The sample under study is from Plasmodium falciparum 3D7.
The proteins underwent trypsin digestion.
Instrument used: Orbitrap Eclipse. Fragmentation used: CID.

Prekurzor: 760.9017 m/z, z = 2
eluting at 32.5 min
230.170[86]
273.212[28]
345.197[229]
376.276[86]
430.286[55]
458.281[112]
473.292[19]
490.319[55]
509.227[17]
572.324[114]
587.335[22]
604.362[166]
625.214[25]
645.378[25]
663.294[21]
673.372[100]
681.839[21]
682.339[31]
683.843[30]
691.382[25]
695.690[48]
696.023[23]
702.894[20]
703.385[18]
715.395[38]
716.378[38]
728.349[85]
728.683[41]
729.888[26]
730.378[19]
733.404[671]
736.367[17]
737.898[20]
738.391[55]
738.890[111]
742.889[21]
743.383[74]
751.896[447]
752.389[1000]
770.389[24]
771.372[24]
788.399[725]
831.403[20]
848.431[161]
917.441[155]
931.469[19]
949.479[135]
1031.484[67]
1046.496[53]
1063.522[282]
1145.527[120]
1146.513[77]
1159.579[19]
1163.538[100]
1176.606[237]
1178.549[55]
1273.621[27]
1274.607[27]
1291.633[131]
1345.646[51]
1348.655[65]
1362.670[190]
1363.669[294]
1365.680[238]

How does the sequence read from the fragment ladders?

The precursor sits at m/z 760.9017 with charge 2+, so the neutral mass is 1519.789 Da.

y series, C-terminal residue first, counted from water plus a proton (19.018):
y1 376.276: +357.258 = K(+229.16)
y2 490.319: +114.043 = N
y3 604.362: +114.043 = N
y4 733.404: +129.042 = E
y5 848.431: +115.027 = D
y6 949.479: +101.048 = T
y7 1063.522: +114.043 = N
y8 1176.606: +113.084 = L/I
Intact peptide (MH+) less the final y ion: 344.19 = D with the terminal +229.16

b ions read from the N-terminal end; the starting point is a proton (1.007):
b1 345.197: +344.190 = D with the terminal +229.16
b2 458.281: +113.084 = L/I
b3 572.324: +114.043 = N
b4 673.372: +101.048 = T
b5 788.399: +115.027 = D
b6 917.441: +129.042 = E
b7 1031.484: +114.043 = N
b8 1145.527: +114.043 = N
Mass difference, last b ion to MH+ minus H2O: 357.26 = K(+229.16)

Sequence matched: (+229.16)-DINTDENNK(+229.16) (theoretical mass 1519.788 Da). The ladders do not distinguish L from I.

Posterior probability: 99%
What each peak is: 230.17: cleaved tag, 345.20: b_1, 376.28: y_1, 430.29: a_2, 458.28: b_2, 473.29: y_2-NH3, 490.32: y_2, 572.32: b_3, 587.34: y_3-NH3, 604.36: y_3, 645.38: a_4, 673.37: b_4, 715.40: y_4-H2O, 716.38: y_4-NH3, 733.40: y_4, 751.90: precursor-H2O++, 752.39: precursor-NH3++, 770.39: b_5-H2O, 771.37: b_5-NH3, 788.40: b_5, 831.40: y_5-NH3, 848.43: y_5, 917.44: b_6, 931.47: y_6-H2O, 949.48: y_6, 1031.48: b_7, 1046.50: y_7-NH3, 1063.52: y_7, 1145.53: b_8, 1159.58: y_8-NH3, 1176.61: y_8